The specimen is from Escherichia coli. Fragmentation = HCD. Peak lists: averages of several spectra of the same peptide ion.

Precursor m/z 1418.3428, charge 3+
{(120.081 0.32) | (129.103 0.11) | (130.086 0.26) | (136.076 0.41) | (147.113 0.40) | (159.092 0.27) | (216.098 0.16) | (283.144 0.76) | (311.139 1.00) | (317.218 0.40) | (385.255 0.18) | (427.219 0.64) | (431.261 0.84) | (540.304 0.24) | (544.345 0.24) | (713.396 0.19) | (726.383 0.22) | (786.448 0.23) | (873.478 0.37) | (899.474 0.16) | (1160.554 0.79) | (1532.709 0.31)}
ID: YFVPITDLWGGQLSYIGFTNFDWGSDLGDDSGNAINGIK, 0.60
Assigned peaks:
120.081,Imm-F
129.103,y1-H2O
130.086,y1-NH3
136.076,Imm-Y
147.113,y1
159.092,Imm-W
216.098,internal-TN
283.144,a2
311.139,b2
317.218,y3
427.219,internal-PITD
431.261,y4
540.304,internal-PITDL
544.345,y5
726.383,internal-PITDLW
786.448,y8
873.478,y9
1160.554,y12
1532.709,y16